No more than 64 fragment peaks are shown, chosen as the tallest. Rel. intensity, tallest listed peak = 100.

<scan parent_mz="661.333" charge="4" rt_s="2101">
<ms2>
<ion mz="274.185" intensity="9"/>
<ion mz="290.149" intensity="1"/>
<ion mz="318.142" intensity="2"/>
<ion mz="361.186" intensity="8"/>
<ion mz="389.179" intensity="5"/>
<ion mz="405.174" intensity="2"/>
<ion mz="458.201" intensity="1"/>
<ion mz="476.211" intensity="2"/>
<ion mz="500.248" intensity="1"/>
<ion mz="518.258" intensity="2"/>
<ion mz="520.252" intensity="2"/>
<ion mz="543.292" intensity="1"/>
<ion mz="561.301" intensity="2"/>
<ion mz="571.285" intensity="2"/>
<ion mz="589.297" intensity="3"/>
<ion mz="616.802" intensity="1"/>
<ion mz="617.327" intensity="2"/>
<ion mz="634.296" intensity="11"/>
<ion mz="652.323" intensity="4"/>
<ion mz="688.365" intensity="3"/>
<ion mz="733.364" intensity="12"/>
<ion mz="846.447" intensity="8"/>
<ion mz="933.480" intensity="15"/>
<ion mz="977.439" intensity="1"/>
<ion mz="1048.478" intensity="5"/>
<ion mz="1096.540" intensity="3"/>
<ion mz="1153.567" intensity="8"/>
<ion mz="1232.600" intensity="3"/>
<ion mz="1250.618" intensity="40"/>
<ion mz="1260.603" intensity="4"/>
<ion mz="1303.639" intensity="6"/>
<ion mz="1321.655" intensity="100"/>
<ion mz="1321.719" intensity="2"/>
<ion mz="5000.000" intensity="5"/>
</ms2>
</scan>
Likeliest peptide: AFQEDHLLPQAAAIWSASM(+15.99)RDIR
ID confidence: uncertain
Precursor neutral mass: 2641.303 Da
Ions assigned: 405.174 int FQE, 458.201 b4-H2O+, 476.211 b4+, 616.802 b11-H2O++, 652.323 b12-H2O++, 688.365 y5-H2O+, 846.447 b15++, 1232.600 b11-H2O+, 1250.618 b11+, 1303.639 b12-H2O+, 1321.655 b12+
Apparently also in the isolation window: APGYSLVNMDVR, 2+, precursor 661.33. Ions: 274.185 y2+, 389.179 b4+, 520.252 y4+, 589.297 b6+, 634.296 y5+, 733.364 y6+, 933.480 y8+, 1048.478 b10+, 1096.540 y9+, 1153.567 y10+

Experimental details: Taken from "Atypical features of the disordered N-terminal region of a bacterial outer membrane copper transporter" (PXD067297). The sample analysed here came from Caulobacter vibrioides NA1000. Sample details: strain: NA1000; medium: PYE. Protease used: trypsin. The instrument in this experiment was timsTOF Pro.